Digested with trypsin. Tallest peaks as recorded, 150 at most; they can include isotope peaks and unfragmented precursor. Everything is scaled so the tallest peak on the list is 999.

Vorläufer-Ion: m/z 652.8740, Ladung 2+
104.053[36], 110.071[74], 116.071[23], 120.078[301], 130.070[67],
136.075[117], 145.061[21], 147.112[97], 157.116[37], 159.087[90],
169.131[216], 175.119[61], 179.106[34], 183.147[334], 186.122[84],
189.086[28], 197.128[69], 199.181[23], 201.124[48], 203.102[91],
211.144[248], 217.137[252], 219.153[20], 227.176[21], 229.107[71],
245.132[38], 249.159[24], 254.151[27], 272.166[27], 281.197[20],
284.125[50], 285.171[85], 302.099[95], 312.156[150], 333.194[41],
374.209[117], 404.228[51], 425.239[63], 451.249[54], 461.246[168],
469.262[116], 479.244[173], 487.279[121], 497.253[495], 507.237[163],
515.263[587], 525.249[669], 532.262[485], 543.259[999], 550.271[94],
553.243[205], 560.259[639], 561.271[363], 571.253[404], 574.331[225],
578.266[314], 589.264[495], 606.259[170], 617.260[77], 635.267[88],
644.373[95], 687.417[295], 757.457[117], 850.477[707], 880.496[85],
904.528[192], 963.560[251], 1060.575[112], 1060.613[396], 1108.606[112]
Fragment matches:
ion	m/z
y1+	175.119
y4+	461.246
y5+	574.331
y6+	687.417
y7+	850.477
y8+	963.560
y9+	1060.613
b2+	245.132
a2+	217.137
PLY internal	374.209
immonium M	104.053
immonium Y	136.075
Assignment: MLPLYLLTNAR
ID confidence: 99%
Mass error: +0.9 ppm | Matched intensity: 21% | Bonds covered: 7 of 10 | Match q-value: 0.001 | Observed mass: 1303.733 Da | Residues whose order the peaks leave open: M1-L2, T8-A10